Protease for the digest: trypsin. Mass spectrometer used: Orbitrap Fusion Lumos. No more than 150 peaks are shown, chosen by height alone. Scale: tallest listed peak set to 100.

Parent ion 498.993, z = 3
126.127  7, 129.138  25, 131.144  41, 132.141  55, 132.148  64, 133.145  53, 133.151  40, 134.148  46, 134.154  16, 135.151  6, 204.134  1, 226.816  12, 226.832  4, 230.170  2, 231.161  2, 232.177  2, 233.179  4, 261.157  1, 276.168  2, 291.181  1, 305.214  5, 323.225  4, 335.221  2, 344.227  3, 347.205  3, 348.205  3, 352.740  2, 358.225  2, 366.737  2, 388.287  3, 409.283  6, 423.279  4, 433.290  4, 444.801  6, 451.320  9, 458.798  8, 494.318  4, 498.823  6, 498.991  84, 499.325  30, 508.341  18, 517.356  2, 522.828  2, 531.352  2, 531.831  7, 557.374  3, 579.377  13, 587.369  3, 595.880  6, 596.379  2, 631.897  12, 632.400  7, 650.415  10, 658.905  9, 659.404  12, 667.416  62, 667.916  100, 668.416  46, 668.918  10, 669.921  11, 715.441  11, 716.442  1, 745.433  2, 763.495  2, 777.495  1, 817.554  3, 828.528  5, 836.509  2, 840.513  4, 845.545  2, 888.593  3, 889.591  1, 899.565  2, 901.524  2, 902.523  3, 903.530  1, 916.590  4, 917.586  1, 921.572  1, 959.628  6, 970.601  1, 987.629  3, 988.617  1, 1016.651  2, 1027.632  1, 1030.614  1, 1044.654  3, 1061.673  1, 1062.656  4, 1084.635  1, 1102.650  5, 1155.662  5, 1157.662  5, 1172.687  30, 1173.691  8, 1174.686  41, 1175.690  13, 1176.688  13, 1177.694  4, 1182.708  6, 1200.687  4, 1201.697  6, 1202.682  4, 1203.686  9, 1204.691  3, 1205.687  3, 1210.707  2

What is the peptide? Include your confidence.
[+304.2071]-RLGTLAAGK[+304.2071] - confident, 99%

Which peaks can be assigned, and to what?
y1 (451.320); y2 (508.341); y3 (579.377); y4 (650.415); y5 (763.495); y7 (921.572); b1^2 (231.161); b4^2 (366.737); b5 (845.545); b5^2 (423.279); b6 (916.590); b6^2 (458.798); b7 (987.629); b7^2 (494.318); b8 (1044.654); b8^2 (522.828); y4-H2O (632.400); y8-H2O (1016.651); b2-NH3 (557.374); b4-NH3 (715.441); b4-NH3^2 (358.225); b5-NH3 (828.528); b6-NH3 (899.565); b7-NH3 (970.601); a5 (817.554); a6 (888.593); a7 (959.628); p^3 (498.991); intact tag (305.214); reporter (126.127); reporter (129.138); reporter (131.144); reporter (132.141); reporter (132.148); reporter (133.145); reporter (133.151); reporter (134.148); reporter (134.154); reporter (135.151); p^3 M+1 (499.325); b4-NH3 M+1 (716.442); a6 M+1 (889.591); b6 M+1 (917.586)

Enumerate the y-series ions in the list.
y1, y2, y3, y4, y5 and y7.

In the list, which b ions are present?
b1, b4, b5, b6, b7 and b8.